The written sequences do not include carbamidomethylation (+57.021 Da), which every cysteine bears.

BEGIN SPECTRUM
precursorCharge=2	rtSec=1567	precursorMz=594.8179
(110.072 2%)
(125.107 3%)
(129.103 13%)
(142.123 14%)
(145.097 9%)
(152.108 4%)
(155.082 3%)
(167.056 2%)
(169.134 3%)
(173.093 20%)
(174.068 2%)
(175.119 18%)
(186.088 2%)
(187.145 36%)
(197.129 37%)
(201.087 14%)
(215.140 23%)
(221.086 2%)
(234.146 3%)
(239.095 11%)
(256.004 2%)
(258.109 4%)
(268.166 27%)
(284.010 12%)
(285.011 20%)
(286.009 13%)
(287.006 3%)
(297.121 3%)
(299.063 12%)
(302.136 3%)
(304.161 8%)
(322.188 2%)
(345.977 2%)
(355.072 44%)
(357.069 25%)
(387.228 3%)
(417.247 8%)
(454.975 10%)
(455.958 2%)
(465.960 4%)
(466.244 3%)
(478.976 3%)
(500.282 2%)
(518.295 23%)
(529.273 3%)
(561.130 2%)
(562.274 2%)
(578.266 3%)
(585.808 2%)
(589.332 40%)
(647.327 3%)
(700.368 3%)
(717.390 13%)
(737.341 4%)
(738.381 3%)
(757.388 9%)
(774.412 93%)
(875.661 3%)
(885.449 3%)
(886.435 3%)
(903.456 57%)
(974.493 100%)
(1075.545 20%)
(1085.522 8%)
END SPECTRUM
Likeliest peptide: LTAEGQATLER (confidence 99%)
Mods: none; Formula: C49H85N15O19; Monoisotopic mass: 1187.6146 Da; Error: +5.6 ppm; Bonds covered: 10 of 10; Protein match: Methylosome subunit pICln (CLNS1A, P54105); Location: 177-187; Protein's organism: Homo sapiens; Measured neutral mass: 1187.621 Da; Order taken from the database: none
Ions assigned: [(175.12, "y(1) +R"), (304.16, "y(2) +E"), (417.25, "y(3) +L"), (518.30, "y(4) +T"), (589.33, "y(5) +A"), (717.39, "y(6) +Q"), (774.41, "y(7) +G"), (903.46, "y(8) +E"), (974.49, "y(9) +A"), (1075.55, "y(10) +T"), (215.14, "b(2) +LT"), (500.28, "y(4)-H2O"), (700.37, "y(6)-NH3"), (757.39, "y(7)-NH3"), (885.45, "y(8)-H2O"), (886.44, "y(8)-NH3"), (529.27, "y(10)-H2O^2"), (197.13, "b(2)-H2O"), (268.17, "b(3)-H2O"), (187.15, "a(2)"), (585.81, "precursor-H2O^2"), (145.10, "int. TA-CO"), (155.08, "int. TA-H2O"), (173.09, "int. TA"), (186.09, "int. GQ"), (201.09, "int. AE"), (258.11, "int. AEG"), (302.14, "int. TAE")]

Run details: The sample material stems from Homo sapiens. Peptides were fragmented with HCD.